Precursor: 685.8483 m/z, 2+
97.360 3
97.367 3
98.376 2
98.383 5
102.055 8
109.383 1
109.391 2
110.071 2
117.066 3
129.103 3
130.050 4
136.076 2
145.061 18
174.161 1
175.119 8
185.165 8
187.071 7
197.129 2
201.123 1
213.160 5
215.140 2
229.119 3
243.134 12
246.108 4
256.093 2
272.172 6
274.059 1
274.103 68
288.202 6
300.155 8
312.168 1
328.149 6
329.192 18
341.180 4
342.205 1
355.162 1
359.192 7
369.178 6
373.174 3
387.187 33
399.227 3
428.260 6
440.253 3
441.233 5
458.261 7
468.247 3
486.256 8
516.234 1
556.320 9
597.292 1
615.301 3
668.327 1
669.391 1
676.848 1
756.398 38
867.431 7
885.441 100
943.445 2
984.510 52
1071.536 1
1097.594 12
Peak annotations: 885.441 y8+ | 274.103 b3+ | 984.510 y9+ | 756.398 y7+ | 387.187 b4+ | 329.192 y3+ | 145.061 b2+ | 243.134 EL internal | 1097.594 y10+ | 556.320 y5+ | 102.055 Imm-E | 486.256 b5+ | 185.165 LV-CO internal | 175.119 y1+ | 300.155 GEL internal | 187.071 GE internal | 359.192 a4+ | 458.261 a5+ | 867.431 y8-H2O+ | 369.178 b4-H2O+ | 428.260 y4+ | 272.172 y2+ | 213.160 LV internal | 246.108 a3+ | 468.247 b5-H2O+ | 615.301 b6+ | 229.119 VE internal | 117.066 a2+ | 256.093 b3-H2O+ | 215.140 EL-CO internal | 342.205 ELV internal | 597.292 b6-H2O+ | 668.327 b7-H2O+ | 312.168 y3-NH3+ | 201.123 VE-CO internal | 676.848 precursor-H2O++
Candidate: SGELVEAEQVGPR, probability 0.99
Chemical formula: C57H95N17O22 | Mass error: -1.2 ppm | Intensity explained: 87% | Cleavages seen: 10 of 12 | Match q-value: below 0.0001 | Protein: Ribonuclease R (rnr, A1B5Z3) | Position in protein: 185-197 | Organism: Paracoccus denitrificans | Precursor neutral mass: 1369.682 Da | Residues whose order the peaks leave open: S1-G2, A7-E8

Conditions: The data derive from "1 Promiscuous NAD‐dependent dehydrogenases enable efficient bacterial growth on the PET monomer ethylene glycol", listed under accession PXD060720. The sample derives from Paracoccus denitrificans SD1. Experimental condition: material: cells. Enzyme used for proteolysis: trypsin. Note that the data were acquired on Orbitrap Exploris 480 with HCD fragmentation.